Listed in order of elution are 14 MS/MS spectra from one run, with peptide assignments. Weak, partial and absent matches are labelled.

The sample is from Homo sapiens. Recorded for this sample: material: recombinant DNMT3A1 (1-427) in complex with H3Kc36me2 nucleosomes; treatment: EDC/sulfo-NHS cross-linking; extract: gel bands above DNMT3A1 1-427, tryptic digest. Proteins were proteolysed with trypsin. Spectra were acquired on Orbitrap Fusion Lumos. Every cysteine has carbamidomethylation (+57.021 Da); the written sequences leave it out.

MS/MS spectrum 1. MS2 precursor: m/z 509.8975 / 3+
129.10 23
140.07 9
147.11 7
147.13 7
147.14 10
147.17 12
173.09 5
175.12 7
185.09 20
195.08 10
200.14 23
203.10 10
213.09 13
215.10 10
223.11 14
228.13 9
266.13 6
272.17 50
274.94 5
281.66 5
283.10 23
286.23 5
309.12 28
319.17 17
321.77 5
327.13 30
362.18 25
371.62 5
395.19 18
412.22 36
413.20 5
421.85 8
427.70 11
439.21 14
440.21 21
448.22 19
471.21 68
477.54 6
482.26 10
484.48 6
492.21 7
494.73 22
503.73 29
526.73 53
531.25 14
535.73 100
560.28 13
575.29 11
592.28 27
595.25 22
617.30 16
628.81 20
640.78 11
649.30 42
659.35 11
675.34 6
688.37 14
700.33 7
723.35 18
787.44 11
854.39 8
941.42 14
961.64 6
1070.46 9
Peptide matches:
  ETNIESMKM(ox)EGSR	0.99
Bonds covered: 10 of 12
Assigned peaks: 535.73 -> y9++, 471.21 -> y8++, 526.73 -> y9-H2O++, 649.30 -> y11++, 327.13 -> b3-H2O, 503.73 -> y9-CH4SO++, 592.28 -> y10++, 362.18 -> y6++, 200.14 -> int(NI-CO), 595.25 -> y5, 440.21 -> b4-H2O, 448.22 -> y4, 723.35 -> y6, 319.17 -> y3, 617.30 -> y11-CH4SO++, 439.21 -> y8-CH4SO++, 531.25 -> y5-CH4SO, 941.42 -> y8, 560.28 -> y10-CH4SO++, 213.09 -> b2-H2O, 640.78 -> y11-NH3++, 659.35 -> y6-CH4SO, 427.70 -> y7++, 203.10 -> a2, 228.13 -> int(NI), 1070.46 -> y9, 854.39 -> y7, 175.12 -> y1

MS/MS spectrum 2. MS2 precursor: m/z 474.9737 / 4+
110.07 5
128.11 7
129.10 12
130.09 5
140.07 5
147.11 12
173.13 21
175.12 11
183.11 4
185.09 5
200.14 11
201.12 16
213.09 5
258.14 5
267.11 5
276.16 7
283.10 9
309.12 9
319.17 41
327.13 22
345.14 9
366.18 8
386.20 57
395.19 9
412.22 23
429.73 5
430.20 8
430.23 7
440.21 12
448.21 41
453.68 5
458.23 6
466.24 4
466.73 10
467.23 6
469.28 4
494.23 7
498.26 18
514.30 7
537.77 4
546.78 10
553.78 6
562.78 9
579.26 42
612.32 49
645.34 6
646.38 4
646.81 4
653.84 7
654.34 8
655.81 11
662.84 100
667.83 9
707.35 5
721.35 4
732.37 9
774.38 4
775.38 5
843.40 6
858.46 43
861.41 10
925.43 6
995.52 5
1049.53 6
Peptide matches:
  EQKETNIESMKMEGSR	0.90
Bonds covered: 7 of 15
Assigned peaks: 386.20 -> b3, 579.26 -> y5, 319.17 -> y3, 448.21 -> y4, 327.13 -> int(ETN-H2O), 440.21 -> b11+++, 175.12 -> y1, 345.14 -> int(ETN), 430.20 -> y4-H2O, 925.43 -> y8, 458.23 -> int(ETNI), 707.35 -> y6, 185.09 -> b3-NH3++

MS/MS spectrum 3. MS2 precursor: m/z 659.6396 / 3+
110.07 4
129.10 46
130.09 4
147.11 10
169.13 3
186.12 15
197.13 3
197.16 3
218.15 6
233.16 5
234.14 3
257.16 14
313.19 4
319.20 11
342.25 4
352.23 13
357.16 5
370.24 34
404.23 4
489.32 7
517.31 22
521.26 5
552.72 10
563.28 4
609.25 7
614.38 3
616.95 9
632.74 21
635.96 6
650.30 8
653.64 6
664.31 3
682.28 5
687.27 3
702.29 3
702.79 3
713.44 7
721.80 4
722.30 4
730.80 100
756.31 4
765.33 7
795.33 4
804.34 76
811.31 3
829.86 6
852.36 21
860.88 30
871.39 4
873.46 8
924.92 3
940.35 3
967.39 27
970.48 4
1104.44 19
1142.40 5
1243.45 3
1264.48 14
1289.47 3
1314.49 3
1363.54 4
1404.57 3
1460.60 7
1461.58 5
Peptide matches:
  AGKLFPVCHDSDESDTAK	0.99
Bonds covered: 16 of 17
Assigned peaks: 730.80 -> y13++, 804.34 -> y14++, 129.10 -> y1-H2O, 370.24 -> b4, 860.88 -> y15++, 967.39 -> y9, 517.31 -> b5, 632.74 -> y11++, 852.36 -> y8, 1104.44 -> y10, 186.12 -> int(GK), 1264.48 -> y11, 257.16 -> b3, 352.23 -> b4-H2O, 319.20 -> y3, 552.72 -> y10++, 147.11 -> y1, 616.95 -> y16+++, 873.46 -> b8, 650.30 -> y6, 1460.60 -> y13, 765.33 -> y7, 713.44 -> b7, 609.25 -> int(PVCHD), 489.32 -> a5, 653.64 -> precursor-H2O+++, 218.15 -> y2, 635.96 -> y17+++, 829.86 -> b15++, 521.26 -> y5, 682.28 -> y12++, 357.16 -> int(PVC), 1363.54 -> y12, 722.30 -> y13-H2O++ isotope, 110.07 -> imm(H), 342.25 -> a4, 795.33 -> y14-H2O++, 130.09 -> y1-NH3, 721.80 -> y13-H2O++, 563.28 -> b10++, 924.92 -> y16++, 664.31 -> b12++, 169.13 -> int(PV-CO), 197.13 -> int(PV)

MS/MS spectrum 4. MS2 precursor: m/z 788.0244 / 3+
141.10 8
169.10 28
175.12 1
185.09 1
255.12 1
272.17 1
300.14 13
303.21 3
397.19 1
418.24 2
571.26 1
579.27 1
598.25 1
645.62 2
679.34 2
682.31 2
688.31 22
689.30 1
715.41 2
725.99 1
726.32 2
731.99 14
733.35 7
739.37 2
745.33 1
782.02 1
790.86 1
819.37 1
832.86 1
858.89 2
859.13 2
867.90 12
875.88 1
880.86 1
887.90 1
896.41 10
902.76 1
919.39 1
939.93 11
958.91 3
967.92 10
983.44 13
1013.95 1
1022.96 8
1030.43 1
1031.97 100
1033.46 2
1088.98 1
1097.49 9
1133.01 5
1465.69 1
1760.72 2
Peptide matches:
  PAMPSSGPGDTSSSAAEREEDRK	0.99
Bonds covered: 12 of 22
Assigned peaks: 1031.97 -> y20++, 169.10 -> b2, 688.31 -> y20+++, 731.99 -> y21+++, 983.44 -> y19++, 300.14 -> b3, 867.90 -> y16++, 939.93 -> y18++, 896.41 -> y17++, 1097.49 -> y21++, 1022.96 -> y20-H2O++, 141.10 -> a2, 733.35 -> y13++, 1133.01 -> y22++, 303.21 -> y2, 858.89 -> y16-H2O++, 418.24 -> y3, 1088.98 -> y21-NH3++, 782.02 -> precursor-H2O+++, 887.90 -> y17-NH3++, 571.26 -> b6, 1030.43 -> b21++, 185.09 -> int(PS), 397.19 -> b4, 1465.69 -> y13, 819.37 -> y15++, 790.86 -> y14++

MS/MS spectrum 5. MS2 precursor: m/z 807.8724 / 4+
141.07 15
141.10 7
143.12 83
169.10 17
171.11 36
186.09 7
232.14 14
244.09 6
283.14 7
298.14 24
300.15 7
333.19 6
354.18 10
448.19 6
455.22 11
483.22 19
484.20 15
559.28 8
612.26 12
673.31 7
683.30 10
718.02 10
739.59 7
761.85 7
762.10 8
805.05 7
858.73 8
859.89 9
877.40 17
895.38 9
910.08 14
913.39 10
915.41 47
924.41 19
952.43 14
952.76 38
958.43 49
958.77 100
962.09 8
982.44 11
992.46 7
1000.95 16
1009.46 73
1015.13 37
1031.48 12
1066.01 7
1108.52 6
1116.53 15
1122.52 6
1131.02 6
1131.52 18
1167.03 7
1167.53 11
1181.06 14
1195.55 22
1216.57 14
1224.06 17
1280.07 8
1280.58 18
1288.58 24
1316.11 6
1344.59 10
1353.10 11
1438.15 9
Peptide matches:
  GGAPAEGEGAAETLPEASRAVENGCCTPKEGR	0.90
Bonds covered: 10 of 31
Assigned peaks: 1009.46 -> y18++, 1015.13 -> y29+++, 298.14 -> int(PAE), 483.22 -> b6, 1000.95 -> y18-NH3++, 484.20 -> int(PAEGE), 1116.53 -> y20++, 1181.06 -> y21++, 232.14 -> y2, 952.43 -> y17-NH3++, 1216.57 -> y22++, 455.22 -> a6, 354.18 -> b5, 1438.15 -> y27++, 1066.01 -> y19++, 283.14 -> b4, 186.09 -> b3, 673.31 -> y18+++, 300.15 -> int(AVE), 244.09 -> int(GEG)

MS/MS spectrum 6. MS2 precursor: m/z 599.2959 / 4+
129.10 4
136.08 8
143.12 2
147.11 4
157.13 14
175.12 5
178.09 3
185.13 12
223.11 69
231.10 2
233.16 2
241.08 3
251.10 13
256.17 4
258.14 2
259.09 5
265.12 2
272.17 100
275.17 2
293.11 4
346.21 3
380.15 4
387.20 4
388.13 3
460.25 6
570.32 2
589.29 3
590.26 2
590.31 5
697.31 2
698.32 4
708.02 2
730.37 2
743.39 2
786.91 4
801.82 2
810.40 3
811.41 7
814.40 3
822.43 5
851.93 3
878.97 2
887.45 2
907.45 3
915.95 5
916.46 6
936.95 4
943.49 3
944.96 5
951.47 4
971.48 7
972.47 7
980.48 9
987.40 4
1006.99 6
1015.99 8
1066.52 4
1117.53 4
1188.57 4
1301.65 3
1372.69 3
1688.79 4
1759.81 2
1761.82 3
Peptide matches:
  SYEEELAKDPRIAATMENAQK	0.99
Bonds covered: 11 of 20
Assigned peaks: 223.11 -> a2, 251.10 -> b2, 136.08 -> imm(Y), 460.25 -> y4, 822.43 -> y15++, 147.11 -> y1, 786.91 -> y14++, 129.10 -> y1-H2O, 256.17 -> int(IAA), 380.15 -> b3, 388.13 -> int(EEE), 943.49 -> y17++, 346.21 -> y3, 589.29 -> y5, 275.17 -> y2, 258.14 -> y2-NH3, 878.97 -> y16++

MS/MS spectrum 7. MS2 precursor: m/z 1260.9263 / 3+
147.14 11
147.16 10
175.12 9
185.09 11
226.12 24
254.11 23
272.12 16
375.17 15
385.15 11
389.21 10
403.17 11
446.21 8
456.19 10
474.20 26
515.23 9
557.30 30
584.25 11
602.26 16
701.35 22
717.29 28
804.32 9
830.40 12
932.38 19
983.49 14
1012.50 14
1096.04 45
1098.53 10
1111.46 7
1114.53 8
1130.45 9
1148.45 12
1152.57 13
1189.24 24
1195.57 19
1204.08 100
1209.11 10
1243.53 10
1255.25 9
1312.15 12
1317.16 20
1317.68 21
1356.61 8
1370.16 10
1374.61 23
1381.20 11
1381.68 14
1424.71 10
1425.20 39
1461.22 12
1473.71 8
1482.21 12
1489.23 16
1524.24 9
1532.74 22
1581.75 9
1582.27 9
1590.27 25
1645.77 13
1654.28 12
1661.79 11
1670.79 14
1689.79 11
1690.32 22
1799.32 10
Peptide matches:
  SPSMAQDSGASELLPNGDLEKRSEPQPEEGSPAGGQK	0.90
Bonds covered: 17 of 36
Assigned peaks: 1204.08 -> y23++, 1425.20 -> y27++, 557.30 -> y6, 717.29 -> b7, 474.20 -> b5, 1590.27 -> y31++, 226.12 -> int(PQ), 1374.61 -> b14, 254.11 -> b3-H2O, 701.35 -> y8, 1532.74 -> y30++, 1317.16 -> y25++, 932.38 -> b10, 1195.57 -> y23-NH3++, 602.26 -> b6, 272.12 -> b3, 1489.23 -> y29++, 375.17 -> a4, 1012.50 -> y19++, 1381.68 -> y26++, 1645.77 -> y32-NH3++, 830.40 -> y9, 1654.28 -> y32++, 1148.45 -> b12, 403.17 -> b4, 185.09 -> b2, 385.15 -> b4-H2O, 584.25 -> b6-H2O, 389.21 -> y4, 1098.53 -> y21++, 1243.53 -> b13-H2O, 456.19 -> b5-H2O, 1524.24 -> y30-NH3++, 1581.75 -> y31-NH3++, 804.32 -> b8, 1130.45 -> b12-H2O, 515.23 -> int(PSMAQ), 1255.25 -> precursor-NH3+++, 446.21 -> a5, 1356.61 -> b14-H2O

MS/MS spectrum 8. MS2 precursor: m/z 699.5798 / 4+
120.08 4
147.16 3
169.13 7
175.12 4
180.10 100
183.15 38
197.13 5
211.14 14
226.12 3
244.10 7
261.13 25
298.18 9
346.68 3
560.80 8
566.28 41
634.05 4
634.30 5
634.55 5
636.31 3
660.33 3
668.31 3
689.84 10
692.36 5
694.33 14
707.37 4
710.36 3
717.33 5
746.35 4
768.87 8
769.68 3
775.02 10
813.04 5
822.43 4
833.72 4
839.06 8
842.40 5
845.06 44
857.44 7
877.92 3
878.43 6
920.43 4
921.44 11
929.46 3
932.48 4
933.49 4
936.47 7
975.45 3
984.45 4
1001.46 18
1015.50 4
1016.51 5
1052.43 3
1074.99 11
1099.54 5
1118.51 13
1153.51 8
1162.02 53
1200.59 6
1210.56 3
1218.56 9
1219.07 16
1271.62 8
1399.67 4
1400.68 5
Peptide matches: no confident match

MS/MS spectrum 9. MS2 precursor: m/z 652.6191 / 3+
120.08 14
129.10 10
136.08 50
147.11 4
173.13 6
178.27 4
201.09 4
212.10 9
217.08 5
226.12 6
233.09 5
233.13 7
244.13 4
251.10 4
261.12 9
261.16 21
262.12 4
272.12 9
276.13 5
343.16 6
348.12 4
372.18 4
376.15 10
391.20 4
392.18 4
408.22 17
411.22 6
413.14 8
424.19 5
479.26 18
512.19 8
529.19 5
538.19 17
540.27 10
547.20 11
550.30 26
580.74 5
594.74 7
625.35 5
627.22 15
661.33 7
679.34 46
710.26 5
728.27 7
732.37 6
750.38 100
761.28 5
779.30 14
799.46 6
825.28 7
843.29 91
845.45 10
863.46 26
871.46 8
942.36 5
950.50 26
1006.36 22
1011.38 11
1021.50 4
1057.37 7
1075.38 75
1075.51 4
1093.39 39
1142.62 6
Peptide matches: no confident match

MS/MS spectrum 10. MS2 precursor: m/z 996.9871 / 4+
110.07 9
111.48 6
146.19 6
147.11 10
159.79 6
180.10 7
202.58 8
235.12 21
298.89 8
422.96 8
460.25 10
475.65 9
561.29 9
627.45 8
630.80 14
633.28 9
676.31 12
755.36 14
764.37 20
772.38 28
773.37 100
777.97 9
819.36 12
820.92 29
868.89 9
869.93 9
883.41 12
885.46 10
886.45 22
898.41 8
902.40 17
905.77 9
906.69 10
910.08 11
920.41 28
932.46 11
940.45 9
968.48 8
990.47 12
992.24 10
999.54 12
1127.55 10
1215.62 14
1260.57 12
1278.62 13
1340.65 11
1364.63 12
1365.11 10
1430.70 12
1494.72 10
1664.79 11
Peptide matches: unknown

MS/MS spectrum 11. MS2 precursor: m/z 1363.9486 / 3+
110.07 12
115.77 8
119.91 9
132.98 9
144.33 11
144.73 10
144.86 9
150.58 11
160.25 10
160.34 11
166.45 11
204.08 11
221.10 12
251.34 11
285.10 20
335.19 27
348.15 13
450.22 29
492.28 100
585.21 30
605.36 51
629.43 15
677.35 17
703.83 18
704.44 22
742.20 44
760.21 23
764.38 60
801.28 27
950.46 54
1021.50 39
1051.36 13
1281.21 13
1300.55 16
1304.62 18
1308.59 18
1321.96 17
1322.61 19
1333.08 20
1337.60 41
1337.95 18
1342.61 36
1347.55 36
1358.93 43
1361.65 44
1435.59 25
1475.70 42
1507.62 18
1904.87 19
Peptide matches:
  HM(ox)NADTDYSIAEAAFNKGETAM(ox)TINGPWAWSNIDTSK	0.85
Bonds covered: 12 of 36
Assigned peaks: 764.38 -> y7, 950.46 -> y8, 1361.65 -> y12, 1475.70 -> y13, 1021.50 -> y9, 1342.61 -> precursor-CH4SO+++, 585.21 -> b5, 450.22 -> y4, 335.19 -> y3, 801.28 -> b7, 285.10 -> b2, 1304.62 -> y11, 677.35 -> y6, 110.07 -> imm(H), 221.10 -> b2-CH4SO

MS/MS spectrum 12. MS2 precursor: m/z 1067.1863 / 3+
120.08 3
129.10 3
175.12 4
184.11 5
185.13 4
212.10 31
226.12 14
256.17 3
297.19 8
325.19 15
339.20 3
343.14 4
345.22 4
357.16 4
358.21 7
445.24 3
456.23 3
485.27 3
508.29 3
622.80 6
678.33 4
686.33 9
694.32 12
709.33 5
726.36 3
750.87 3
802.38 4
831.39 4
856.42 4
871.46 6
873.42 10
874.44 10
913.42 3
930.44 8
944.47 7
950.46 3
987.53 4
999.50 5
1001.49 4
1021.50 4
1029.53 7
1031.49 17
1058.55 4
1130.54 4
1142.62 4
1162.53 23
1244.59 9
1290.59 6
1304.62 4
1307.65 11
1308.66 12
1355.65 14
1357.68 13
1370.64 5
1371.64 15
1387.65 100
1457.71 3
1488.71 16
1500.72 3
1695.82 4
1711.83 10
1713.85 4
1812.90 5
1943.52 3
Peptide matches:
  IAATMENAQKGEIMPNIPQM(ox)SAFW(ox)YAVR	0.90
  IAATMENAQKGEIMPNIP(ox)QM(ox)SAFWYAVR	0.10
Bonds covered: 14 of 27
Assigned peaks for the leading candidate: 1387.65 -> y11, 212.10 -> int(PN), 1162.53 -> y9, 1488.71 -> b14, 325.19 -> int(PNI), 226.12 -> int(PQ), 1357.68 -> b13, 694.32 -> y11++, 1711.83 -> y14, 1244.59 -> b12, 930.44 -> b9, 622.80 -> b12++, 1290.59 -> y10, 1812.90 -> b17, 184.11 -> int(PN-CO), 802.38 -> b8, 856.42 -> y14++, 185.13 -> b2, 345.22 -> y3, 175.12 -> y1, 343.14 -> int(MPN), 750.87 -> y12++, 1500.72 -> y12, 120.08 -> imm(F), 339.20 -> b4-H2O, 508.29 -> y4, 256.17 -> b3, 456.23 -> y7-NH3++, 913.42 -> b9-NH3

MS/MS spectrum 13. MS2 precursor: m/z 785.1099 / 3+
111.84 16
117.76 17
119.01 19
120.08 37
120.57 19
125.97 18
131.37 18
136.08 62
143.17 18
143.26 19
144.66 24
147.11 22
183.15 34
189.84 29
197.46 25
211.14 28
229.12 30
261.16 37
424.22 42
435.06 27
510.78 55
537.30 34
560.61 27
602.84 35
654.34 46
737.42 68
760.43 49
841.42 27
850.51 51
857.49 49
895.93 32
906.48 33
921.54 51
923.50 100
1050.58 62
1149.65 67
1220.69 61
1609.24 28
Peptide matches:
  YNGKLIAYPIAVEALSLIYNK	0.99
Bonds covered: 13 of 20
Assigned peaks: 923.50 -> b8, 737.42 -> y6, 1149.65 -> y10, 136.08 -> imm(Y), 1050.58 -> y9, 1220.69 -> y11, 510.78 -> b9++, 921.54 -> y8, 850.51 -> y7, 760.43 -> b7, 424.22 -> y3, 261.16 -> y2, 602.84 -> b11++, 537.30 -> y4, 183.15 -> int(PI-CO), 906.48 -> b8-NH3, 229.12 -> int(VE), 211.14 -> int(PI), 147.11 -> y1

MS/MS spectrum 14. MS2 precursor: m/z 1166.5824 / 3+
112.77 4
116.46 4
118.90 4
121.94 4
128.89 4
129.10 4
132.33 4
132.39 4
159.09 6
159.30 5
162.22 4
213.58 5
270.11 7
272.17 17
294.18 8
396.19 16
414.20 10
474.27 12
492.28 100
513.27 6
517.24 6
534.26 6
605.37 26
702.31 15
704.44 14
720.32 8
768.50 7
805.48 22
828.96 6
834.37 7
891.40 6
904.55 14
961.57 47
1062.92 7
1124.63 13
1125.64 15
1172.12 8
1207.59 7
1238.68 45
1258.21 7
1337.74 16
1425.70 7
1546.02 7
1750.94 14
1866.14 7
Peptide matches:
  GETAMTINGPWAWSNIDTSKVNYGVTVLPTFK	0.90
Bonds covered: 10 of 31
Assigned peaks: 492.28 -> y4, 961.57 -> y9, 1238.68 -> y11, 605.37 -> y5, 805.48 -> y7, 1337.74 -> y12, 1125.64 -> y10 isotope, 904.55 -> y8, 1750.94 -> y16-H2O, 704.44 -> y6, 1124.63 -> y10, 474.27 -> y4-H2O, 294.18 -> y2, 270.11 -> b3-H2O, 159.09 -> imm(W), 129.10 -> y1-H2O